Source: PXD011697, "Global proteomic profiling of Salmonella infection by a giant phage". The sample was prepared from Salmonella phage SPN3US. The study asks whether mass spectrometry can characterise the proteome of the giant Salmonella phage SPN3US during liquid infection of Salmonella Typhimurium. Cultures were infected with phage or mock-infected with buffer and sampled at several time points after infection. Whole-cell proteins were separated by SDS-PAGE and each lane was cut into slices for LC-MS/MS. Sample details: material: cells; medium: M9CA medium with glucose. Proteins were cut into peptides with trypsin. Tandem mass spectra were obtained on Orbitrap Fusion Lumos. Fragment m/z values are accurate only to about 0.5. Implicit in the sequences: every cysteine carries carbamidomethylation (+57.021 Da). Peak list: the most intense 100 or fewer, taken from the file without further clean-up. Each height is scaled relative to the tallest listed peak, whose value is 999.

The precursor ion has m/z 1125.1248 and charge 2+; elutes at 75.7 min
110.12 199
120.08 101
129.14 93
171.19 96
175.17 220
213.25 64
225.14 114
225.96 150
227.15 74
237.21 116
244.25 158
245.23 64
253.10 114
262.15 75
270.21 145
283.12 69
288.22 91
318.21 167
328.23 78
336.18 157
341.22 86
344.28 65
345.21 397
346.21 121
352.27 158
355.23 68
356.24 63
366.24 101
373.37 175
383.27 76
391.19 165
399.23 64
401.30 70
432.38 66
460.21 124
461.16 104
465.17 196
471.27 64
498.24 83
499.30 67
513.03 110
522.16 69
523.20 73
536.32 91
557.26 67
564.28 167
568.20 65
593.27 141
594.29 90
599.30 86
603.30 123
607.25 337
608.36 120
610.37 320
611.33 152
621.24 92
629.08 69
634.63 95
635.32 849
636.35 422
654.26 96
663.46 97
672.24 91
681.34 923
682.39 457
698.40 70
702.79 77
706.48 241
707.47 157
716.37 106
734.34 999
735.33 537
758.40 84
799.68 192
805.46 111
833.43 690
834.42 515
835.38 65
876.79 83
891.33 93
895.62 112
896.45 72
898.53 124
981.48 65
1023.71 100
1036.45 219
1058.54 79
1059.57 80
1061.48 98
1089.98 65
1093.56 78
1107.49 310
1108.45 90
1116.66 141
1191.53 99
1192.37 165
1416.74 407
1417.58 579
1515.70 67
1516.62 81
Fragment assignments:
| m/z | ion |
|---|---|
| 175.17 | y1 +R |
| 288.22 | y2 +L |
| 610.37 | y5 +PPQ |
| 681.34 | y6 +A |
| 981.48 | y9 +AND |
| 1191.53 | y11 +PL |
| 1416.74 | y13 +PQ |
| 1515.70 | y14 +V |
| 758.40 | y14++ |
| 171.19 | b2 +VA |
| 383.27 | b4 +VL |
| 498.24 | b5 +D |
| 635.32 | b6 +H |
| 734.34 | b7 +V |
| 833.43 | b8 +V |
| 1058.54 | b10 +PQ |
| 399.23 | y3-NH3 |
| 593.27 | y5-NH3 |
| 663.46 | y6-H2O |
| 716.37 | b7-H2O |
| 355.23 | a4 |
| 607.25 | a6 |
| 706.48 | a7 |
| 805.46 | a8 |
| 270.21 | b3 or y2-H2O |
| 110.12 | H immonium |
| 611.33 | y5 isotope |
| 636.35 | b6 isotope |
| 682.39 | y6 isotope |
| 735.33 | b7 isotope |
Candidate peptides:
- VAVLDHVVPQPLANDAPPQLR 0.99
PTMs: none | Formula: C101H165N29O29 | Error: +1.0 ppm | Share of listed intensity explained: 49% | Bond coverage: 12 of 20 | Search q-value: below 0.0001 | Residues the ladder does not order: V1-A2, V3-L4, P9-Q10, P11-L12, A13-D15, P17-Q19